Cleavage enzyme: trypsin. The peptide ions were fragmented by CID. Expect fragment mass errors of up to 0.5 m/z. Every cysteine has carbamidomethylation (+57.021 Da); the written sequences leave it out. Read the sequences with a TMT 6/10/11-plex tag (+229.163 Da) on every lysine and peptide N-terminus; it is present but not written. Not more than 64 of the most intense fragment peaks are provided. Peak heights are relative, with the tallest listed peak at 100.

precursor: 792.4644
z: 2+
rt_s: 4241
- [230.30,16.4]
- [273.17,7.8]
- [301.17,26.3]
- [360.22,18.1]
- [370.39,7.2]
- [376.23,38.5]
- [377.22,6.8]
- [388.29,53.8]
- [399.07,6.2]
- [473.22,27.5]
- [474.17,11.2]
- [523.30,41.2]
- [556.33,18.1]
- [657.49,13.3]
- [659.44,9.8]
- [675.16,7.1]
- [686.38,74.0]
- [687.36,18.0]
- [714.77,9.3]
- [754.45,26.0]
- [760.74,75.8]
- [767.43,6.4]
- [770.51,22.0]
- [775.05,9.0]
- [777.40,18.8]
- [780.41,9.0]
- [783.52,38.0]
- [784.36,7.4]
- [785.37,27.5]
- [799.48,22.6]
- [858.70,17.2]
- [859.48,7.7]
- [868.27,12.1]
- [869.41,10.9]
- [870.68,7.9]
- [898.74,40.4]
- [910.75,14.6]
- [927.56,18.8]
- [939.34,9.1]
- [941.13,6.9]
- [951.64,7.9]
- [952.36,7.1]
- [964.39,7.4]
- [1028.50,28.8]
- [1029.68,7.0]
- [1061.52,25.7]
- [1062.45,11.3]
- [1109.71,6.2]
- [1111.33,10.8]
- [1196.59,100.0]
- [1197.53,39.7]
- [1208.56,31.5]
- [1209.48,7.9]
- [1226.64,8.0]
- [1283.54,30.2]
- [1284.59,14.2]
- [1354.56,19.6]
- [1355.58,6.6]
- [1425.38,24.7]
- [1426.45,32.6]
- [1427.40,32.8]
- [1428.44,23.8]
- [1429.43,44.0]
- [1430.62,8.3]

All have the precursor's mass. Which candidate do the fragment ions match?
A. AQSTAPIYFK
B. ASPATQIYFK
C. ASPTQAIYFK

Answer: B

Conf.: confident, 99%
Matched peaks: a1+ (273.17), b1+ (301.17), a2+ (360.22), y1+ (376.23), y1+ M+1 (377.22), b2+ (388.29), y2+ (523.30), b4+ (556.33), y3+ (686.38), y3+ M+1 (687.36), b6-H2O+ (767.43), p-H2O++ (783.52), b6+ (785.37), y4+ (799.48), y5+ (927.56), y6+ (1028.50), y6+ M+1 (1029.68), b8+ (1061.52), b8+ M+1 (1062.45), y8+ (1196.59), y8+ M+1 (1197.53), b9+ (1208.56), b9+ M+1 (1209.48), y9+ (1283.54), y9+ M+1 (1284.59)